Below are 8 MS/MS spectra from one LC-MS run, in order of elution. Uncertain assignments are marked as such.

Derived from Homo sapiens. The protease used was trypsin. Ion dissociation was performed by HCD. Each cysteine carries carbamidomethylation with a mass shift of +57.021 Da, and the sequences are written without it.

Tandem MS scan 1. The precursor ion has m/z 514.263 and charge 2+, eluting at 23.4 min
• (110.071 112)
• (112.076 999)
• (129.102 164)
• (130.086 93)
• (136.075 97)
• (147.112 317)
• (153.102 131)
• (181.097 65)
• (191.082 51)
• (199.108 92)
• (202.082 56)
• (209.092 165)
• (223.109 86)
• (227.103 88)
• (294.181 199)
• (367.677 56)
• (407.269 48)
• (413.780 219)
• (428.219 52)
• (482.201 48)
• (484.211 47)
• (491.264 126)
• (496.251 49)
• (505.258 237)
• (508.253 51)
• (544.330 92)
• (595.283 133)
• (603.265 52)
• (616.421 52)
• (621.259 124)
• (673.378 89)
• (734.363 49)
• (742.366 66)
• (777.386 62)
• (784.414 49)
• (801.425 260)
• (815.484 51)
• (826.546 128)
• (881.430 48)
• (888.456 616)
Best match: [Acetyl]-PSQEHIFK (0.99)
Modifications: acetylation on the N-terminus
Assignments: immonium H 110.07, a1 112.08, y1-H2O 129.10, y1-NH3 130.09, y1 147.11, a2 199.11, b2-H2O 209.09, b2 227.10, y2 294.18, b6(2+) 367.68, y3 407.27, internal SQEH 482.20, b4 484.21, p-H2O(2+) 505.26, internal QEHI 508.25, y4 544.33, b5 621.26, y5 673.38, y6-NH3 784.41, y6 801.43, b7 881.43, y7 888.46

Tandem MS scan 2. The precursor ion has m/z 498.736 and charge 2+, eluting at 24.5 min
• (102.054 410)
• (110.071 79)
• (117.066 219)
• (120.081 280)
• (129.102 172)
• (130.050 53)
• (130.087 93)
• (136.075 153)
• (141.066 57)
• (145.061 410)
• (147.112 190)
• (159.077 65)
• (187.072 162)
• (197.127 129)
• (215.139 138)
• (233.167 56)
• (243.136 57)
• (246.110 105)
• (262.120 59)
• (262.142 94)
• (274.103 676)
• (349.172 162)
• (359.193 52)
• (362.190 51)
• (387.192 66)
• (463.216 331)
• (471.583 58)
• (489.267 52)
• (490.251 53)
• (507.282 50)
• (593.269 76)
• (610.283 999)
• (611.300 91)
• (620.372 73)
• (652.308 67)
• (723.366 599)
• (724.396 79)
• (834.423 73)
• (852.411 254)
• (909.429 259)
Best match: SGEIFNSDK (0.99)
Modifications: none
Assignments: immonium E 102.05, a2 117.07, immonium F 120.08, y1-H2O 129.10, y1-NH3 130.09, b2 145.06, y1 147.11, internal GE-CO 159.08, internal GE 187.07, internal EI-CO 215.14, internal EI 243.14, a3 246.11, internal FN 262.12, y2 262.14, b3 274.10, y3 349.17, a4 359.19, y6(2+) 362.19, b4 387.19, y4 463.22, y5 610.28, y6 723.37, y7 852.41, y8 909.43

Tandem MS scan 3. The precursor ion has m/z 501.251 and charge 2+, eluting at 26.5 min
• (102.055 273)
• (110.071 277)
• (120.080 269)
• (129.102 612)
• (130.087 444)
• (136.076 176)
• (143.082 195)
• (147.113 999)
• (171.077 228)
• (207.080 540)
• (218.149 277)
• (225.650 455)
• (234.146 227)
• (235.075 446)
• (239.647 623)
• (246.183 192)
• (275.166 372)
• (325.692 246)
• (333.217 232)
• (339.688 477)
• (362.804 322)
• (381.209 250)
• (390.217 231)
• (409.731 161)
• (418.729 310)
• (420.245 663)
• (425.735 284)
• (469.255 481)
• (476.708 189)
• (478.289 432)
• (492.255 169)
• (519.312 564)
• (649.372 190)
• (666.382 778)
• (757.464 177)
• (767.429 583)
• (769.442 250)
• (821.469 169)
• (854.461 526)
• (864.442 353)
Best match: M[Oxidation]STFVSSVK (0.99)
Modifications: oxidation on M1
Assignments: immonium F 120.08, y1-H2O 129.10, y1-NH3 130.09, y1 147.11, b2-CH4SO 171.08, a2 207.08, b2 235.08, y2 246.18, y8-H2O(2+) 418.73, y4 420.25, p-CH4SO(2+) 469.26, y5 519.31, y6 666.38, y7 767.43, y8 854.46

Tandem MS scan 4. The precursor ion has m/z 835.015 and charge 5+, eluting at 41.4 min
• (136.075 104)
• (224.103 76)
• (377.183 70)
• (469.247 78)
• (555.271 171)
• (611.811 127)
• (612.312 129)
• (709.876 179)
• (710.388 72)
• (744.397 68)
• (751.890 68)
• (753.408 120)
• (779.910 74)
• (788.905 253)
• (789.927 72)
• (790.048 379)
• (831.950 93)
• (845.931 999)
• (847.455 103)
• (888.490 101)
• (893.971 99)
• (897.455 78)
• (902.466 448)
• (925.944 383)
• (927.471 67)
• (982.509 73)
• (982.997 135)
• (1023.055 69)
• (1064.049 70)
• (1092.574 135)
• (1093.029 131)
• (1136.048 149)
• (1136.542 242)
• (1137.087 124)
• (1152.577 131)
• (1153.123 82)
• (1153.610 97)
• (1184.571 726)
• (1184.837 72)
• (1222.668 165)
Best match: DGRVVTSEQHIPVSANLPSGYLGYQELGM[Oxidation]GRHYGPEIK (0.60)
Assignments: immonium Y 136.08, b10(2+) 555.27, b11(2+) 611.81, b11(2+) M+1 612.31, b13(2+) 709.88, b15-H2O(2+) 779.91, b15(2+) 788.91, y21(3+) 790.05, b16(2+) 845.93, b17(2+) 902.47, y16(2+) 925.94, y8-NH3 982.51, y20(2+) 1136.05, y20(2+) M+1 1136.54, b22-NH3(2+) 1152.58, y21(2+) 1184.57

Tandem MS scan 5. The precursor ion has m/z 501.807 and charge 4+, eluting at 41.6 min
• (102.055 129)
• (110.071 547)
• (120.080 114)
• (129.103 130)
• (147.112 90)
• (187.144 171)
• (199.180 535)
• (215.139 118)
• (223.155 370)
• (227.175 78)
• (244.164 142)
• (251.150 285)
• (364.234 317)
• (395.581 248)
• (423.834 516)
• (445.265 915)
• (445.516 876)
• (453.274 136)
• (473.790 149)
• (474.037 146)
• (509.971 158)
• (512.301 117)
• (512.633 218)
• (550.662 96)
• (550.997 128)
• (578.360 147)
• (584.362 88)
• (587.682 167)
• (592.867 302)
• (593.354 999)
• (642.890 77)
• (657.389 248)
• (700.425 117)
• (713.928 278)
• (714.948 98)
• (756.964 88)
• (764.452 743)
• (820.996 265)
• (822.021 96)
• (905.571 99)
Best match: LIHITIEPLYRRVGVPK (0.99)
Modifications: none
Assignments: immonium E 102.06, immonium H 110.07, y1-H2O 129.10, y1 147.11, internal IT-CO 187.14, a2 199.18, internal IT 215.14, internal IH-CO 223.16, b2 227.18, y2 244.16, internal IH 251.15, b3 364.23, y10(3+) 395.58, y15(4+) 445.27, y15(4+) M+1 445.52, y13(3+) 509.97, b5 578.36, b15(3+) 587.68, y10(2+) 592.87, y15(3+) 593.35, y11(2+) 657.39, y12(2+) 713.93, y13(2+) 764.45, y14(2+) 821.00

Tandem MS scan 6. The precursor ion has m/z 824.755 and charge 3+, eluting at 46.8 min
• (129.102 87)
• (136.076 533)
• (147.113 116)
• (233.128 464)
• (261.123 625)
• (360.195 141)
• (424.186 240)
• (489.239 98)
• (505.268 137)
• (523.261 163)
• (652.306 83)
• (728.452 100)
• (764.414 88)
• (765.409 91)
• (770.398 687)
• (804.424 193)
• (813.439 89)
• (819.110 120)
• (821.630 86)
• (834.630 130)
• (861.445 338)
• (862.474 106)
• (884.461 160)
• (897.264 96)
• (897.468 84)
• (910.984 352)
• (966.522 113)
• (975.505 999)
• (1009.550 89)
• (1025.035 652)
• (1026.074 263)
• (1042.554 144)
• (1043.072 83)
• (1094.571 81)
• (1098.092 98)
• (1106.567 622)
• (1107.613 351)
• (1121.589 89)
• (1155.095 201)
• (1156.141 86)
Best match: YPYVEVNSILGIDSAYDRNRK (0.90)
Modifications: none
Assignments: y1-H2O 129.10, immonium Y 136.08, y1 147.11, a2 233.13, b2 261.12, b3 424.19, y8(2+) 505.27, b4 523.26, b5 652.31, y20(3+) 770.40, y14(2+) 804.42, y15(2+) 861.45, y16(2+) 910.98, y17(2+) 975.51, y18(2+) 1025.04, y19(2+) 1106.57, y20(2+) 1155.10

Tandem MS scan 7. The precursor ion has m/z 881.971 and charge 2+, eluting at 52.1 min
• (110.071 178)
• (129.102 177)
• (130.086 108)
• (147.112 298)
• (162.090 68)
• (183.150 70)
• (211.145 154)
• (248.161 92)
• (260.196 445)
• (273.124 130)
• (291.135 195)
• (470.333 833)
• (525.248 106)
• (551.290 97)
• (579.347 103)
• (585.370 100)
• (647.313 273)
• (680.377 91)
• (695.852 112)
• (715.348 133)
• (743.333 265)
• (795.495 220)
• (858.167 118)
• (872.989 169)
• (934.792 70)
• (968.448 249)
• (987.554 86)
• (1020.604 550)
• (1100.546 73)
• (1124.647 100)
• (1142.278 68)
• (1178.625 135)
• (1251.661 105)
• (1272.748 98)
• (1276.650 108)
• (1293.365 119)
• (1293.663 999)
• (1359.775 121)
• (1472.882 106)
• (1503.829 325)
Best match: [Acetyl]-FTISDHPQPIDPLLK (0.99)
Modifications: acetylation on the N-terminus
Assignments: immonium H 110.07, y1-H2O 129.10, y1-NH3 130.09, y1 147.11, a1 162.09, internal PI-CO 183.15, internal PI 211.15, y2 260.20, b2-H2O 273.12, b2 291.14, y4 470.33, y10(2+) 579.35, y5 585.37, b11(2+) 647.31, y12(2+) 680.38, b6 743.33, y7 795.50, b8 968.45, y9 1020.60

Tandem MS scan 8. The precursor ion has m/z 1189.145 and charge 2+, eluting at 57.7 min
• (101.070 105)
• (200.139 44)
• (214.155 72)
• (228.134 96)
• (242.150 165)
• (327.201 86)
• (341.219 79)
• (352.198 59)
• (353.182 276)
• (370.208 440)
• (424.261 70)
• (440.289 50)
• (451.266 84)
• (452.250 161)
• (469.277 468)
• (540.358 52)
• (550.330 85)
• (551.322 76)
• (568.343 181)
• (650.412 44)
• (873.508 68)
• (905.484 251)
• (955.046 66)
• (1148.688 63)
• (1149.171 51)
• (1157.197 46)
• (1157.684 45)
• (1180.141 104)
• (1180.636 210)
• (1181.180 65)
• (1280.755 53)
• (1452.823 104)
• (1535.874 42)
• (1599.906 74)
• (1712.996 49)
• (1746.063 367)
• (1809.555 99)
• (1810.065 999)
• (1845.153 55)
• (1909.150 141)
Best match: QLQVVPLFGDM[Oxidation]QIELARYIK (0.60)
Assignments: a1 101.07, internal QV-CO 200.14, a2 214.16, internal QV 228.13, b2 242.15, internal QVV 327.20, internal LQV 341.22, b3-H2O 352.20, b3-NH3 353.18, b3 370.21, internal LQVV 440.29, b4-H2O 451.27, b4-NH3 452.25, b4 469.28, b5-H2O 550.33, b5-NH3 551.32, b5 568.34, y15(2+) 905.48, p-H2O(2+) 1180.14, p-NH3(2+) 1180.64